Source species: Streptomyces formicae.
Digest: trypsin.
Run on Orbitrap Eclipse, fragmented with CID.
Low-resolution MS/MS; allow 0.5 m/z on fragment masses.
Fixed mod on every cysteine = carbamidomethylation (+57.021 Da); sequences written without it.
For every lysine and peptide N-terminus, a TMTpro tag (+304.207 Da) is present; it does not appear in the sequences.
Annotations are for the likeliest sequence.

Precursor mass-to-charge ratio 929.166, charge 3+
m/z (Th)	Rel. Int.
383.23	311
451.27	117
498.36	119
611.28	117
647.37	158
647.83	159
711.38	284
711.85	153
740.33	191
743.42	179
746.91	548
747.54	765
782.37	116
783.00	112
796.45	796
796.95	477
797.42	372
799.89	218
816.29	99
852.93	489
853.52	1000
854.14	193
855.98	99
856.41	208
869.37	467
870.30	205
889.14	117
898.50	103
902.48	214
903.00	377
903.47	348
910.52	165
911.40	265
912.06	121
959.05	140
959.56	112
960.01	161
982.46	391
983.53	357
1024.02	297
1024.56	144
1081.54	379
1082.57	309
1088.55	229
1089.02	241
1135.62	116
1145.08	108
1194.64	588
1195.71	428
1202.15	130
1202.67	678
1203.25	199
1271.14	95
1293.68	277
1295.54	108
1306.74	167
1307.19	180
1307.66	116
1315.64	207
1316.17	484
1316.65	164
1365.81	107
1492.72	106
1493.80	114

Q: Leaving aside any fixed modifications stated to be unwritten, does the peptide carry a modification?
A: No, there is none to report.

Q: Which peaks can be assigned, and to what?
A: 383.23: y3 +HAR, 611.28: y5 +LD, 740.33: y6 +E, 869.37: y7 +E, 982.46: y8 +L, 1081.54: y9 +V, 1194.64: y10 +L, 711.38: b11 2+, 796.45: b13 2+ +AV, 852.93: b14 2+ +L, 903.00: b15 2+ +V, 959.05: b16 2+ +L, 1024.02: b17 2+ +E, 1088.55: b18 2+ +E, 1145.08: b19 2+ +L, 1202.15: b20 2+ +D, 1271.14: b21 2+ +H, 1135.62: b19-H2O 2+, 647.37: y11 2+ or b9 2+, 746.91: y14 2+ or b12 2+, 1293.68: b9 or y11, 1492.72: b12 or y14, 870.30: y7 isotope, 1082.57: y9 isotope, 1195.71: y10 isotope

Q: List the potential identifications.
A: DRDGFVLGEGAAVLVLEELDHAR, probability 99%

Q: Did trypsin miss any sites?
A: 1 found, after R2.

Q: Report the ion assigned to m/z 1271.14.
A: m/z 1271.14 is labelled b21 2+, which refers to the first 21 residues (DRDGFVLGEGAAVLVLEELDH), charge 2+.

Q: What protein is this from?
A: Polyketide beta-ketoacyl synthase (KY5_6669c, A0A291QJI6), residues 231 to 253.